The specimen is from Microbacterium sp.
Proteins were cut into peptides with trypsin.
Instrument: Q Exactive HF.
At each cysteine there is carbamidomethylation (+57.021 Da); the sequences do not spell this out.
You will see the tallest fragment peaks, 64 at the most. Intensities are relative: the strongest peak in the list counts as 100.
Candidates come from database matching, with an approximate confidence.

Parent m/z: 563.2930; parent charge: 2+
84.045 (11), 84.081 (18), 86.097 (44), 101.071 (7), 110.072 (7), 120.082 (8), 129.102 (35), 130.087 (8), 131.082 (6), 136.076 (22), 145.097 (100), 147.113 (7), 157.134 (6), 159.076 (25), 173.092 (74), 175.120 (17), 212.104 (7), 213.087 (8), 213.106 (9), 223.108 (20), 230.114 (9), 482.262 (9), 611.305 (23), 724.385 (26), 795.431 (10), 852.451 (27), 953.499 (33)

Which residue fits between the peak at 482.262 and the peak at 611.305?
The two peaks differ by 129.043; this matches glutamate (E), residue mass 129.043.

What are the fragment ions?
- 84.045: Imm-E-18
- 84.081: Imm-K-17
- 86.097: Imm-L/I
- 120.082: Imm-F
- 129.102: y1-18
- 130.087: y1-17
- 131.082: int. TG-28
- 145.097: a2
- 147.113: y1
- 159.076: int. TG
- 173.092: b2
- 212.104: int. ATG-18
- 230.114: int. ATG
- 482.262: y4
- 611.305: y5
- 724.385: y6
- 795.431: y7
- 852.451: y8
- 953.499: y9

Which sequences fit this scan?
TATGALETSFK - 99%

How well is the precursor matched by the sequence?
That is an error of +0.1 ppm, since the calculated m/z is 563.2930.

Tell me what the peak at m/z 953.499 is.
The peak at m/z 953.499 is the ion y9, which here means the last 9 residues (TGALETSFK), charge 1+.

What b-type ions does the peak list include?
b2.

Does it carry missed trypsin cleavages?
No.